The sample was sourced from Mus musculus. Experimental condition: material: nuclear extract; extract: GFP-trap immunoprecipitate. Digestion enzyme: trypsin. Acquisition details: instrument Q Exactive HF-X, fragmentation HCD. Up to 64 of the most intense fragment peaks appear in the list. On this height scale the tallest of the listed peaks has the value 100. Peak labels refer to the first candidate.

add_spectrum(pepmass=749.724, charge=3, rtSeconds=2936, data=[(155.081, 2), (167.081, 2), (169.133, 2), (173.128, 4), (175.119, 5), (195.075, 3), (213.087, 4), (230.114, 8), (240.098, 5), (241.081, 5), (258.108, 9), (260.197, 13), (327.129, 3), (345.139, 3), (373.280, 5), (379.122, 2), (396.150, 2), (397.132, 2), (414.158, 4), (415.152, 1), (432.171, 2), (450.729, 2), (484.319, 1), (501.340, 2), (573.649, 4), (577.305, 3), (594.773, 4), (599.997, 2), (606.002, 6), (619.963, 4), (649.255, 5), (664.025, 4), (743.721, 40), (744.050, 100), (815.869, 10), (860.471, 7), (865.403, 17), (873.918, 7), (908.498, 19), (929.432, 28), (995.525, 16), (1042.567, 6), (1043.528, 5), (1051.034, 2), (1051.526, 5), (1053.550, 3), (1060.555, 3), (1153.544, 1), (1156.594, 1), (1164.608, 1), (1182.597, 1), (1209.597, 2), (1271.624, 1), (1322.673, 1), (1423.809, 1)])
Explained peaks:
230.114  a2
240.098  b2-H2O
241.081  b2-NH3
258.108  b2
260.197  y2
327.129  b3-H2O
345.139  b3
373.280  y3
414.158  b4-H2O
432.171  b4
484.319  y4-NH3
501.340  y4
594.773  b11-NH3++
649.255  b6-NH3
664.025  y18+++
743.721  precursor-H2O+++
744.050  precursor-NH3+++
815.869  b15-NH3++
865.403  b16-NH3++
873.918  b16++
908.498  y16++
929.432  b17-NH3++
995.525  y18++
1051.034  b19++
1051.526  y19-NH3++
1423.809  y12
Proposed peptide: QESSPHGTPQRPVDMVQLLK (90%)
Modified residues: none
Molecular formula: C96H159N29O31S
Monoisotopic mass: 2246.1478 Da
Intensity explained: 80%
Bond coverage: 8 of 19
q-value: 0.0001
Protein's organism: Mus musculus
Residues the ladder does not order: Q1-E2, P5-T8, P9-V16